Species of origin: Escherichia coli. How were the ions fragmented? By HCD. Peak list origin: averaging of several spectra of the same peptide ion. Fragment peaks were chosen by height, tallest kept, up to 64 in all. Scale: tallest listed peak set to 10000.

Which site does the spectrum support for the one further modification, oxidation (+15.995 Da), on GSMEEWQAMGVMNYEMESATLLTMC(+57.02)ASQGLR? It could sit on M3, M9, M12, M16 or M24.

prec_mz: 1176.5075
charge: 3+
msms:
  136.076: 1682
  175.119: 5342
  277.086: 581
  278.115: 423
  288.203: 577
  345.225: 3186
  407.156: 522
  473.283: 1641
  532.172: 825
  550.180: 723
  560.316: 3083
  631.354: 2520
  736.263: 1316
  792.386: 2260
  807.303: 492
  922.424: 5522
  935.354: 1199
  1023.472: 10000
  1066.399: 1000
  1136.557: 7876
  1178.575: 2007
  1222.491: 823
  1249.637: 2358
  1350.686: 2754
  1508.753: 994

Modification site M3, peptide GSM(+15.99)EEWQAMGVMNYEMESATLLTMC(+57.02)ASQGLR. Looking at b5 at 550.180, b6 at 736.263 and b8 at 935.354, the match is with M3, not with M9. The fragment evidence, b6 at 736.263, b8 at 935.354 and b9 at 1066.399, agrees with M3 but not with M12. Evidence: b6 at 736.263, b8 at 935.354 and b9 at 1066.399. Fits M3. Does not fit M16.

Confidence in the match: 0.99
What each peak is:
- y9, 1023.47
- y10, 1136.56
- y8, 922.42
- y1, 175.12
- y3, 345.23
- y5, 560.32
- y12, 1350.69
- y6, 631.35
- y11, 1249.64
- imm Y, 136.08
- y4, 473.28
- b6, 736.26
- b8, 935.35
- b9, 1066.40
- y14, 1508.75
- b5-H2O, 532.17
- b11, 1222.49
- b5, 550.18
- M(+15.99)E internal, 277.09
- y2, 288.20
- NYE internal, 407.16
- NY internal, 278.12